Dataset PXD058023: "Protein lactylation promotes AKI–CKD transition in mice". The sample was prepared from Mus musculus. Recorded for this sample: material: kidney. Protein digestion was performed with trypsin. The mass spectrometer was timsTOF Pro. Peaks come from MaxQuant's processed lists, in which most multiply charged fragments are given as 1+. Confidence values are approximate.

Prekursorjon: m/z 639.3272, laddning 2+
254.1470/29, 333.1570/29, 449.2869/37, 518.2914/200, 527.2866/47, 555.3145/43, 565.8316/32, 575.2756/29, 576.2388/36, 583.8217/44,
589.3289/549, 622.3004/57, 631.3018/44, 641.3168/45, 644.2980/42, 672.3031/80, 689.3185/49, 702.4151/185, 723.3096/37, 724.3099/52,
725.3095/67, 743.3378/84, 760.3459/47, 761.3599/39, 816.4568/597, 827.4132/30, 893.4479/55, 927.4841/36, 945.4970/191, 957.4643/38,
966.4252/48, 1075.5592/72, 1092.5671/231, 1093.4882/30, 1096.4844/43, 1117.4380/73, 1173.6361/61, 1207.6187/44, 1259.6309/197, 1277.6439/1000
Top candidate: ANFENLAK[hydroxyisobutyryl]ER
Confidence in the match: 90%
PTMs: hydroxyisobutyrylation on K8
Chemical formula: C55H88N16O19
Monoisotopic mass: 1276.6412 Da
Mass error: -1.0 ppm
Protein match: Src substrate cortactin (Cttn, Q60598)
Location: 352-361
Taxon: Mus musculus
Residues whose order the peaks leave open: A1-N2, K8-R10
Peaks accounted for:
  333.1570 b3
  518.2914 y3
  576.2388 b5
  589.3289 y4
  672.3031 b6-NH3
  689.3185 b6
  702.4151 y5
  743.3378 b7-NH3
  816.4568 y6
  927.4841 y7-H2O
  945.4970 y7
  957.4643 b8-NH3
  1092.5671 y8
  1277.6439 p